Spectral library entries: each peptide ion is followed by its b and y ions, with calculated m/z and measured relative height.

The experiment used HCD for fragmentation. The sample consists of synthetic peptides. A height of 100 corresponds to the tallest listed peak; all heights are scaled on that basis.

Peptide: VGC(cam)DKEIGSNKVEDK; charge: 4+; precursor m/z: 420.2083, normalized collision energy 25
147.113	3	y1+
157.097	2	b2+
262.140	6	y2+
391.182	2	y3+
410.214	1	y7++
438.725	10	y8++
454.568	1	y12+++
490.251	5	y4+
495.267	4	y9++
507.912	12	y13+++
526.919	100	y14+++
559.788	1	y10++
623.836	2	y11++
681.349	4	y12++
689.292	3	b6+
876.442	1	y8+

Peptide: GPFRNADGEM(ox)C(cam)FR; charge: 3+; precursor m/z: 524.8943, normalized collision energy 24
155.081	25	b2+
175.119	22	y1+
302.150	3	b3+
315.130	40	y4++
322.169	7	b6++
322.187	20	y2+
379.652	11	y5++
379.683	42	b7++
408.162	23	y6++
408.193	7	b8++
458.251	9	b4+
465.676	5	y7++
472.715	25	b9++
482.218	72	y3+
546.232	8	b10++
572.294	10	b5+
629.253	100	y4+
636.266	13	y10++
643.331	18	b6+
709.801	58	y11++
758.296	11	y5+
758.358	41	b7+
815.317	37	y6+
815.379	11	b8+
930.344	11	y7+
944.422	15	b9+

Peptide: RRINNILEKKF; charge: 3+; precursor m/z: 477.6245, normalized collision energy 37
157.108	3	b2++
166.086	50	y1+
294.181	19	y2+
327.693	36	b5++
384.235	32	b6++
422.276	5	y3+
440.777	33	b7++
505.299	60	b8++
569.346	100	b9++
633.394	7	b10++
654.379	5	b5+
767.464	6	b6+
1009.590	6	b8+

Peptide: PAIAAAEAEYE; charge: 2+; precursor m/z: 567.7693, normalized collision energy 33
148.060	100	y1+
169.097	29	b2+
282.181	39	b3+
311.124	90	y2+
353.218	32	b4+
424.255	36	b5+
495.293	32	b6+
624.335	59	b7+
695.372	41	b8+
824.415	24	b9+
853.357	5	y8+

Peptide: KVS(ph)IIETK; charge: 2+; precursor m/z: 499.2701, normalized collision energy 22
147.113	17	y1+
228.171	13	b2+
248.160	100	y2+
377.203	15	y3+
395.169	4	b3+
508.253	2	b4+
603.371	13	y5+
621.337	9	b5+
750.380	49	b6+
851.427	7	b7+
869.438	11	y7+

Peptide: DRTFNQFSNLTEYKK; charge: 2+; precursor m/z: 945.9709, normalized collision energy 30
147.113	28	y1+
275.208	62	y2+
438.271	59	y3+
567.314	20	y4+
612.294	23	b10++
634.294	11	b5+
662.818	21	b11++
668.361	15	y5+
727.339	9	b12++
762.353	16	b6+
781.445	8	y6+
872.918	13	b14++
888.457	100	y14++
909.421	26	b7+
982.520	10	y8+
996.453	14	b8+
1110.496	25	b9+
1223.580	17	b10+
1324.628	15	b11+
1453.671	38	b12+
1616.734	9	b13+

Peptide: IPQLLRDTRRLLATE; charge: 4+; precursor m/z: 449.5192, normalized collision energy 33
148.060	4	y1+
249.108	3	y2+
480.285	100	y8++
486.291	2	y12+++
528.978	6	y13+++
561.328	69	y14+++

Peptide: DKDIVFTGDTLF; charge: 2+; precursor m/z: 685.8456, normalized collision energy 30
166.086	100	y1+
244.129	12	b2+
279.170	31	y2+
359.156	24	b3+
380.218	2	y3+
472.240	29	b4+
546.764	21	b10++
571.309	59	b5+
653.314	10	y6+
718.377	26	b6+
800.383	12	y7+
819.425	17	b7+
876.446	7	b8+
991.473	18	b9+
1092.521	51	b10+
1205.605	19	b11+

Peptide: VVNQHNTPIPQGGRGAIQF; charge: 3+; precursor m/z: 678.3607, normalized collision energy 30
166.086	41	y1+
199.144	9	b2+
294.145	10	y2+
397.201	11	b7++
441.246	3	b4+
445.728	15	b8++
502.270	6	b9++
515.775	86	y10++
535.287	6	y5+
578.305	9	b5+
691.389	3	y6+
692.347	12	b6+
748.410	5	y7+
793.395	42	b7+
805.432	38	y8+
813.927	15	b16++
870.469	17	b17++
890.448	7	b8+
933.490	22	y9+
934.498	22	b18++
1003.532	52	b9+
1030.543	100	y10+

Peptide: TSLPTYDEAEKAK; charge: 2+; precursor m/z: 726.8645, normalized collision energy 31
147.113	4	y1+
189.087	12	b2+
218.150	4	y2+
302.171	2	b3+
346.245	3	y3+
475.287	3	y4+
527.756	5	y9++
546.325	4	y5+
576.283	100	y10++
632.825	19	y11++
675.367	6	y6+
676.341	3	y12++
790.394	9	y7+
953.457	14	y8+
1054.505	13	y9+
1151.558	62	y10+
1264.642	3	y11+

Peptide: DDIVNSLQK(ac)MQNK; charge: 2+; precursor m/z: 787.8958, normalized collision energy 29
147.113	6	y1+
231.061	19	b2+
261.156	19	y2+
344.145	96	b3+
389.214	17	y3+
443.214	20	b4+
520.255	32	y4+
557.257	2	b5+
566.793	2	y9++
616.327	7	y10++
644.289	8	b6+
690.360	34	y5+
757.373	2	b7+
818.419	42	y6+
885.431	2	b8+
931.503	24	y7+
1018.535	45	y8+
1055.537	8	b9+
1132.578	100	y9+
1231.646	34	y10+

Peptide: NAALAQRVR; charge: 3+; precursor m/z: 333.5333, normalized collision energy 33
175.119	37	y1+
186.087	6	b2+
215.648	2	y3++
257.124	1	b3+
274.187	11	y2+
279.677	16	y4++
315.196	100	y5++
371.738	67	y6++
407.256	42	y7++
412.741	2	b8++
430.288	2	y3+
442.775	16	y8++
558.347	4	y4+
629.384	7	y5+
742.468	2	y6+

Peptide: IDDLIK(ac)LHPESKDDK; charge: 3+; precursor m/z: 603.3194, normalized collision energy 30
147.113	11	y1+
229.118	28	b2+
262.140	21	y2+
344.145	38	b3+
377.167	5	y3+
409.698	2	y7++
457.229	9	b4+
478.228	5	y8++
505.262	3	y4+
534.770	5	y9++
592.294	6	y5+
619.822	44	y10++
676.364	59	y11++
721.336	2	y6+
732.906	26	y12++
740.419	4	b6+
773.909	1	b13++
790.420	75	y13++
818.389	38	y7+
831.423	2	b14++
847.933	100	y14++
955.448	19	y8+
1068.532	10	y9+
1238.638	8	y10+

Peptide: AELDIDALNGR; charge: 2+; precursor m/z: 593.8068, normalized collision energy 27
201.087	81	b2+
232.140	5	y2+
314.171	14	b3+
346.183	17	y3+
379.711	5	y7++
429.198	36	b4+
459.267	17	y4+
493.767	11	y9++
530.305	33	y5+
542.282	8	b5+
645.331	100	y6+
657.309	4	b6+
728.346	4	b7+
758.416	49	y7+
873.442	78	y8+
986.527	55	y9+